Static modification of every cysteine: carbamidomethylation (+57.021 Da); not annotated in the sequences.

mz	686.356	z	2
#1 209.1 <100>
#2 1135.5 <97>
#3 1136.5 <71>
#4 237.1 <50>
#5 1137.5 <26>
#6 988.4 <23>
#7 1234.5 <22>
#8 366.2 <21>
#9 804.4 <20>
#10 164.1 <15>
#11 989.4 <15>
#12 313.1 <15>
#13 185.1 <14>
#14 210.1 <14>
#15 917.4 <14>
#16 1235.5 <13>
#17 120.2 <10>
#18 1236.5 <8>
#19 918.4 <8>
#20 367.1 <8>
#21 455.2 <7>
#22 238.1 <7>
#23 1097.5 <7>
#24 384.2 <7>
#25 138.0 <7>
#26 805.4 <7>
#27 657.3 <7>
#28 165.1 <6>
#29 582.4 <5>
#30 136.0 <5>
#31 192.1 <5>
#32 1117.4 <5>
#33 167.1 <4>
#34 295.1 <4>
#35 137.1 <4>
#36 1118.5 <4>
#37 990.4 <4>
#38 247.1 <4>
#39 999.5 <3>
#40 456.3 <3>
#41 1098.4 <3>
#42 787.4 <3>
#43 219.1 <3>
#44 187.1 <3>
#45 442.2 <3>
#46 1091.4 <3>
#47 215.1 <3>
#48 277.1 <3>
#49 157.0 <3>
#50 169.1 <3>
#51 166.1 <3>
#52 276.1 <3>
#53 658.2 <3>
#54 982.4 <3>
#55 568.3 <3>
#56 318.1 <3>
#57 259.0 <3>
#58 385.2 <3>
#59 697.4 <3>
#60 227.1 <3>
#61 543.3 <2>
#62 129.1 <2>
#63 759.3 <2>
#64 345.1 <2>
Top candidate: HVFAIFNTEQR(+10), 0.99
PTMs: a heavy SILAC label on R11
Molecular formula: C56[13C]6H92N14[15N]4O17
Cleavages seen: 10 of 10
Source protein: Dynamin-2 (DNM2, P50570)
Organism: Homo sapiens
Observed mass: 1370.697 Da
Order taken from the database: none
Explained peaks: {"y_1-H2O": 167.1, "y_1": 185.1, "a_2": 209.1, "b_2-H2O": 219.1, "b_2": 237.1, "y_2-H2O": 295.1, "y_2": 313.1, "b_3-H2O": 366.2, "b_3": 384.2, "b_3 isotope": 385.2, "y_3": 442.2, "b_4": 455.2, "y_4": 543.3, "y_5": 657.3, "y_5 isotope": 658.2, "b_6-H2O": 697.4, "y_6": 804.4, "y_6 isotope": 805.4, "y_7": 917.4, "y_7 isotope": 918.4, "y_8": 988.4, "y_8 isotope": 989.4, "y_9-H2O": 1117.4, "y_9": 1135.5, "y_9 isotope": 1136.5, "y_10": 1234.5, "y_10 isotope": 1235.5}

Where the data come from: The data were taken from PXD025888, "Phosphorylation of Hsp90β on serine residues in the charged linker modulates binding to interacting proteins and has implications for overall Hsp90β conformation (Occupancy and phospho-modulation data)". Sample: Homo sapiens. Acquisition was done on Orbitrap Fusion. Expect fragment mass errors of up to 0.5 m/z.